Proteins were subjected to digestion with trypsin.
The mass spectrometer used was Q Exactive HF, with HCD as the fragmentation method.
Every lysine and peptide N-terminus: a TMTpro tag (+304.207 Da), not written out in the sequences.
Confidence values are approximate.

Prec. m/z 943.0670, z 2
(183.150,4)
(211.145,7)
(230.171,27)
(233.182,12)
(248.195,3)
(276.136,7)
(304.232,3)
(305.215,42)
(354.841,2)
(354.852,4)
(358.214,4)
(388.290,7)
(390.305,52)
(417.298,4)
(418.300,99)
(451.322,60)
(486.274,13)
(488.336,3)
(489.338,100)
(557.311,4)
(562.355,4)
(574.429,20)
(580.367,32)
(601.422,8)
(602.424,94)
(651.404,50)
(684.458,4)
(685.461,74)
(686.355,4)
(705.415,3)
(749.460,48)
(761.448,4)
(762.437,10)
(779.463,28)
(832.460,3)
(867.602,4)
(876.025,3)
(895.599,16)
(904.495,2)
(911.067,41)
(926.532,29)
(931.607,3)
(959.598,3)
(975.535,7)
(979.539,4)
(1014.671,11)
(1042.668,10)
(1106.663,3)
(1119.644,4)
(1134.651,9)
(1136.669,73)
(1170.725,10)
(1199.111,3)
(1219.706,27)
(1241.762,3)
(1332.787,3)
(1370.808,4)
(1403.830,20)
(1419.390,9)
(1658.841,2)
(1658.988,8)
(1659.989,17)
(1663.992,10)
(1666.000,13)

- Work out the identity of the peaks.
  internal PL-CO 183.150; internal PL 211.145; internal FQ 276.136; cleaved tag 305.215; internal PLF 358.214; a1 390.305; b1 418.300; y1 451.322; internal PLFQ 486.274; b2 489.338; internal PLFQA 557.311; y2-H2O 562.355; a3 574.429; y2 580.367; b3 602.424; y3 651.404; b4-CH4SO 685.461; internal PLFQAE 686.355; b4 749.460; y4-H2O 761.448; y4-NH3 762.437; y4 779.463; b6-CH4SO 895.599; parent-CH4SO^2+ 911.067; y5 926.532; a6 931.607; b6 959.598; b7-CH4SO 1042.668; b7 1106.663; y7-NH3 1119.644; y7 1136.669; b8-CH4SO 1170.725; y8-CH4SO 1219.706; b9-CH4SO 1241.762; y9-CH4SO 1332.787; b10-CH4SO 1370.808; y10-CH4SO 1403.830

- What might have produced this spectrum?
  IALM(+15.99)PLFQAEK - 99%